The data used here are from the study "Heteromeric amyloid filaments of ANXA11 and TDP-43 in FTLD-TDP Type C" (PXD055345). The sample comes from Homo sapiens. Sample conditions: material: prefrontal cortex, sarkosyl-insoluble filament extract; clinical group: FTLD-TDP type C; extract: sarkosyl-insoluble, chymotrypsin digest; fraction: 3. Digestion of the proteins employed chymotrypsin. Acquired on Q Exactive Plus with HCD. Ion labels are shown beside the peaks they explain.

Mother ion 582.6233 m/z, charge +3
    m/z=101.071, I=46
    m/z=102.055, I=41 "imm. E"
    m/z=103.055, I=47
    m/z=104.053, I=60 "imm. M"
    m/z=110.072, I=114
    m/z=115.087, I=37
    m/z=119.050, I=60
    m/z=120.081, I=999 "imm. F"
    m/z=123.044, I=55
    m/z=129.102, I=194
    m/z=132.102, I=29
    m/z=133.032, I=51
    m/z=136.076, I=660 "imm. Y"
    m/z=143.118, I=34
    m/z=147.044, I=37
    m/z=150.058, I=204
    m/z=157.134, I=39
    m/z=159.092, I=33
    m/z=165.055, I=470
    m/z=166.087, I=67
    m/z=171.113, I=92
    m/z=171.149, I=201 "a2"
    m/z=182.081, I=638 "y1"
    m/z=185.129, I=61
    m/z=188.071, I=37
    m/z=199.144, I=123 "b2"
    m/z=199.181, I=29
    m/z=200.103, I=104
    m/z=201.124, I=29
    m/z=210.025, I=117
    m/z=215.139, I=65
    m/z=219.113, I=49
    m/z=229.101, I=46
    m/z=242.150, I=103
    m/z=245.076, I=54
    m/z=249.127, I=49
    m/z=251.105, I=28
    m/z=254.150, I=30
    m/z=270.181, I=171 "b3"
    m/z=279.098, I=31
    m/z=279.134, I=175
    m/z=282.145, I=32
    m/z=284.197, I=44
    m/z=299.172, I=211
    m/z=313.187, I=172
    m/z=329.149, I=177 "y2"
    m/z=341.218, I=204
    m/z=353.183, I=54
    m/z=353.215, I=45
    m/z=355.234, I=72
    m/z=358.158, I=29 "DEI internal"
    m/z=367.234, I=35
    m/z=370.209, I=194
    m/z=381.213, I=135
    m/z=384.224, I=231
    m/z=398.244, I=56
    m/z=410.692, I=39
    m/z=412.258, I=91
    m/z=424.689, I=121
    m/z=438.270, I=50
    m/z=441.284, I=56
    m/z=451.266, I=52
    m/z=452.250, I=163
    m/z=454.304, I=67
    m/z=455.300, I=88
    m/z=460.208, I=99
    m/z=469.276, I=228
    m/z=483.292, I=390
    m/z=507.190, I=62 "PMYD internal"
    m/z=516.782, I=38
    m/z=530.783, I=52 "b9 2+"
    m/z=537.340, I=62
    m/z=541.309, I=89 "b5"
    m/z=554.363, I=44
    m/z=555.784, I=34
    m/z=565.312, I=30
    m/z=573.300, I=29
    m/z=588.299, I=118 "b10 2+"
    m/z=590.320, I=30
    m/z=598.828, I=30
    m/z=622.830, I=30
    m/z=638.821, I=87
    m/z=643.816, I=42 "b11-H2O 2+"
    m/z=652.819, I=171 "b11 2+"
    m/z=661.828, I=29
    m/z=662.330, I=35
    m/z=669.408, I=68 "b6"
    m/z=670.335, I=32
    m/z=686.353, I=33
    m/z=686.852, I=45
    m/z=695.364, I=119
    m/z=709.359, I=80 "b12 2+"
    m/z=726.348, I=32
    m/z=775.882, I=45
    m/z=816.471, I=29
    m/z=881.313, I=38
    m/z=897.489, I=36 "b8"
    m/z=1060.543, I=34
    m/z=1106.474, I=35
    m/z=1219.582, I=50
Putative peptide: VVARDKPMYDEIFY, probability 99%
Modified residues: none | Calculated mass: 1744.8494 Da | Error: -0.8 ppm | Matched intensity: 37% | Bond coverage: 10 of 13 | Taxon: Homo sapiens | Observed mass: 1744.848 Da | Stretches of unproven order: R4-D5, P7-M8